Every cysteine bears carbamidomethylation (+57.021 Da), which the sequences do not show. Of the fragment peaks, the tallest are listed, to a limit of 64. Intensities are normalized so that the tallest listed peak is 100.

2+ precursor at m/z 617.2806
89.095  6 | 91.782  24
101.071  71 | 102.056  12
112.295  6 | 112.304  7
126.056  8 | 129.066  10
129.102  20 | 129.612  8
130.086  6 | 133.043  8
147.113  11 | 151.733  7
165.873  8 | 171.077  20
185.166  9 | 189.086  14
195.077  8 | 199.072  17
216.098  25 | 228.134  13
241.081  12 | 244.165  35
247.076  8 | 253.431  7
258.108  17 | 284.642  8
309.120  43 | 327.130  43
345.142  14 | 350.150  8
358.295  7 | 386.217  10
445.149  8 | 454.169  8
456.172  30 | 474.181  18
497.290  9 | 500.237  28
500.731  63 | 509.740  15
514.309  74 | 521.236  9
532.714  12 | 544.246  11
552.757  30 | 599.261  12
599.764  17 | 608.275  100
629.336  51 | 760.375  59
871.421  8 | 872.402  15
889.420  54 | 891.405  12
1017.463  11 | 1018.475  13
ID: ESQEMDNRPK
Confidence in the match: firm, 99%
Mods: none | Molecular formula: C48H80N16O20S | Precursor mass error: +0.9 ppm | Source protein: Adaptin ear-binding coat-associated protein 1 (Necap1, Q9CR95) | Taxon: Mus musculus | Neutral mass: 1232.547 Da | Order not fixed by the main ion series: S2-Q3, N7-R8
Interpreted peaks:
* 101.071 = immonium Q
* 102.056 = a1
* 129.102 = y1-H2O
* 130.086 = y1-NH3
* 147.113 = y1
* 189.086 = a2
* 199.072 = b2-H2O
* 216.098 = internal SQ
* 244.165 = y2
* 247.076 = internal MD
* 258.108 = internal QE
* 327.130 = b3-H2O
* 345.142 = b3
* 456.172 = b4-H2O
* 474.181 = b4
* 500.237 = y8-H2O++
* 500.731 = y8-NH3++
* 514.309 = y4
* 544.246 = y9-NH3++
* 552.757 = y9++
* 608.275 = parent-H2O++
* 629.336 = y5
* 760.375 = y6
* 889.420 = y7

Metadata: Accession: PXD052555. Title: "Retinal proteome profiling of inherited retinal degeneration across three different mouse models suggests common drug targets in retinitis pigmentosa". Origin (species): Mus musculus. Retinal proteomes of inherited retinal degeneration mouse models were compared with age- and sex-matched wild-type mice to find shared disease pathways and possible drug targets in retinitis pigmentosa. This set holds the rd10 cohort reared in darkness to postnatal day 28, then moved to cyclic light and sampled at postnatal day 38, with 6 rd10 and 6 wild-type retinas analysed by data-dependent acquisition. Sample details: material: retina; genotype: wild type; health: healthy; time: postnatal day 38; setting: dark rearing to postnatal day 28, then cyclic light rearing for 9 days; sex: male. Cleaved with trypsin. Precursors were fragmented using HCD; instrument: Q Exactive.